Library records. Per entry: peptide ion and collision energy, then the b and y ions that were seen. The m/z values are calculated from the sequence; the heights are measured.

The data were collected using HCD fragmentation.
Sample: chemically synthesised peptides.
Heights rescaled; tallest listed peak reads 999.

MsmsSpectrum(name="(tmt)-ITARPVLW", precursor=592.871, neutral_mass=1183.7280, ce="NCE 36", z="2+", msms=[(205.10,510,"y1"),(318.18,531,"y2"),(336.22,574,"b4^2+"),(343.25,574,"b1"),(384.75,64,"b5^2+"),(434.28,383,"b6^2+"),(444.30,361,"b2"),(490.83,553,"b7^2+"),(514.30,383,"y4"),(515.34,361,"b3"),(670.40,64,"y5"),(671.44,149,"b4"),(741.44,191,"y6"),(842.49,999,"y7"),(867.56,64,"b6"),(980.65,64,"b7")])

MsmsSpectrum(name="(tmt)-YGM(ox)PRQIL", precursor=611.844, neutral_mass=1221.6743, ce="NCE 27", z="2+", msms=[(132.10,50,"y1"),(245.19,130,"y2"),(393.23,350,"b1"),(425.73,410,"b5^2+"),(450.26,60,"b2"),(489.76,330,"b6^2+"),(546.30,999,"b7^2+"),(597.29,420,"b3"),(626.40,320,"y5"),(830.46,200,"y7")])

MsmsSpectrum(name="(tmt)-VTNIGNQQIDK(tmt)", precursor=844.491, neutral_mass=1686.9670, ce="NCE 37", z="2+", msms=[(329.24,470,"b1"),(376.28,999,"y1"),(430.29,230,"b2"),(491.30,300,"y2"),(544.33,529,"b3"),(604.39,200,"y3"),(657.41,240,"b4"),(714.43,140,"b5"),(732.45,150,"y4"),(828.48,140,"b6"),(860.50,80,"y5"),(956.54,130,"b7"),(974.55,90,"y6"),(1031.57,300,"y7"),(1084.59,130,"b8"),(1144.65,70,"y8"),(1197.68,50,"b9"),(1258.70,60,"y9"),(1312.71,140,"b10"),(1359.74,130,"y10")])

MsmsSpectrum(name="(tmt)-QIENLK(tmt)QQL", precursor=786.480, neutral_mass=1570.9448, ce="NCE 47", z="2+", msms=[(132.10,10,"y1"),(358.23,999,"b1"),(471.31,230,"b2"),(592.87,30,"b6^2+"),(600.36,290,"b3"),(656.90,20,"b7^2+"),(714.40,360,"b4"),(745.48,70,"y4"),(827.48,110,"b5"),(858.56,20,"y5"),(972.60,20,"y6"),(1101.65,10,"y7")])